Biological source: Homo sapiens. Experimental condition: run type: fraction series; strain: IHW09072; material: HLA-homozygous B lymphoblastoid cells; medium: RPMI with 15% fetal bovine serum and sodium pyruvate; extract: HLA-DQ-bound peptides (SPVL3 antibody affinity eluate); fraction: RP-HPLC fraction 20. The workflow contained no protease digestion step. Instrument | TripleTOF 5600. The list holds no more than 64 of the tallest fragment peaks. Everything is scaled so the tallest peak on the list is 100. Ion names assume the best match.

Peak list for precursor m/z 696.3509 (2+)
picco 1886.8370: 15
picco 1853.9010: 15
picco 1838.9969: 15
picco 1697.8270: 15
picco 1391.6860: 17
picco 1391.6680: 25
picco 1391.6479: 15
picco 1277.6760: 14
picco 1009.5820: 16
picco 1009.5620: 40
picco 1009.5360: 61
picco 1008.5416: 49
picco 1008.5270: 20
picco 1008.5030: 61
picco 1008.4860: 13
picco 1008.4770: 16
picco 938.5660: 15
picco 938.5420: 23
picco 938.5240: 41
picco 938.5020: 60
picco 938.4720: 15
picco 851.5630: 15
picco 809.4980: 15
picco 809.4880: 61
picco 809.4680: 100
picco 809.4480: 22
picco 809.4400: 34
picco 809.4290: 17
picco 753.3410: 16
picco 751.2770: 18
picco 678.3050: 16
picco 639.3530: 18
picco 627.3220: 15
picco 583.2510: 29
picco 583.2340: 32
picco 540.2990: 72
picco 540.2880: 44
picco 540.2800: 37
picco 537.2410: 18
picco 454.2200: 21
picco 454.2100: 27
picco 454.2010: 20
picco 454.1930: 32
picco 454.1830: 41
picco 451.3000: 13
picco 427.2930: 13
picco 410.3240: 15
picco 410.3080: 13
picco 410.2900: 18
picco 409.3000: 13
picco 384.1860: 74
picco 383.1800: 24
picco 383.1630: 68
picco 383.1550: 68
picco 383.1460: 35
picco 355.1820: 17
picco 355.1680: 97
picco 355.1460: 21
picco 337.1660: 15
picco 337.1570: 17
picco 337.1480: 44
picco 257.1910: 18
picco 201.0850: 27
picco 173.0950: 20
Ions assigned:
- y_2 +GP, 173.10
- y_5 +PGG, 384.19
- y_6 +R, 540.29
- y_7 +V, 639.35
- y_9 +LG, 809.47
- y_10 +E, 938.50
- y_11 +A, 1009.54
- b_4, 383.16
- b_5 +A, 454.19
- b_6 +E, 583.23
- b_8 +LG, 753.34
- b_10 +VR, 1008.50
- b_7-H2O, 678.31
- parent, 1391.69
Sequences that fit: {"[Gln->pyro-Glu]-QDGVAELGVRPGGGP": 0.99}
Theoretical neutral mass: 1390.6841 Da | Intensity explained: 32% | Bond coverage: 7 of 14 | Residues whose order the peaks leave open: Q1-V4, L7-G8, P11-G13, G14-P15